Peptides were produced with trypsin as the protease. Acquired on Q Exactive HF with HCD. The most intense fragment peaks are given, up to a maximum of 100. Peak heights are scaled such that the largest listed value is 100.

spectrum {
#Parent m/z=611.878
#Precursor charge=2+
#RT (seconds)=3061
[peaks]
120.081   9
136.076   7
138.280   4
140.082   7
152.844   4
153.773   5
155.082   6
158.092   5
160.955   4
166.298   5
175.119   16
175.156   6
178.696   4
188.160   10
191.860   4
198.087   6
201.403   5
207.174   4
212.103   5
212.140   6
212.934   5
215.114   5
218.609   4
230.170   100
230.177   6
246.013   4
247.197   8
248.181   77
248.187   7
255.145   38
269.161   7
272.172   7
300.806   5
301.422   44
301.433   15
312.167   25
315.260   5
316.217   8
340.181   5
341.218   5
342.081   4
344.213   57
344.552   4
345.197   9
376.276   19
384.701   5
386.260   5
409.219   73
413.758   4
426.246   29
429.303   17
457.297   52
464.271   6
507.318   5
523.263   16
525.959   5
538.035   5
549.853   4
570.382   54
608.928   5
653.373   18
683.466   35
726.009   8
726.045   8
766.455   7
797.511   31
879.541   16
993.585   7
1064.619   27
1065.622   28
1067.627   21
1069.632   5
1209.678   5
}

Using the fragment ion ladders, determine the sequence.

A precursor at m/z 611.878 with charge 2+ means a neutral mass of 1221.741 Da.

y series (read from the C-terminus; start 19.018, water plus a proton):
y1 175.119: +156.101 = R
y2 272.172: +97.053 = P
y4 426.246: +154.074 = a gap that fits G + P (order open)
y6 653.373: +227.127 = a gap that fits A + R, or L/I + N, or Q + V (order open)
y7 766.455: +113.082 = L/I
y8 879.541: +113.086 = L/I
Beyond the last y ion, up to the whole peptide (MH+): 343.21 = N with the terminal +229.16

We read the b series from the N-terminus, starting from a proton (1.007):
b1 344.213: +343.206 = N with the terminal +229.16
b2 457.297: +113.084 = L/I
b3 570.382: +113.085 = L/I
b4 683.466: +113.084 = L/I
b5 797.511: +114.045 = N

These steps get as far as (+229.16)-NLLLN[154.074]PR, leaving the gaps open. Each L may be isoleucine.

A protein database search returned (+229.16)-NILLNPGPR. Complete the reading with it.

- PG: calculated 154.074, observed 154.074
The peptide's calculated mass is 1221.740 Da.

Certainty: 0.99
Assigned peaks: 230.170 is tag ion; 409.219 is y4-NH3; 344.213 is b1; 570.382 is b3; 457.297 is b2; 255.145 is y2-NH3; 683.466 is b4; 797.511 is b5; 426.246 is y4; 312.167 is y3-NH3; 653.373 is y6; 429.303 is a2; 523.263 is y5-NH3; 175.119 is y1; 879.541 is y8; 316.217 is a1; 272.172 is y2; 766.455 is y7; 155.082 is internal PG; 212.103 is internal NP; 341.218 is internal LLN; 158.092 is y1-NH3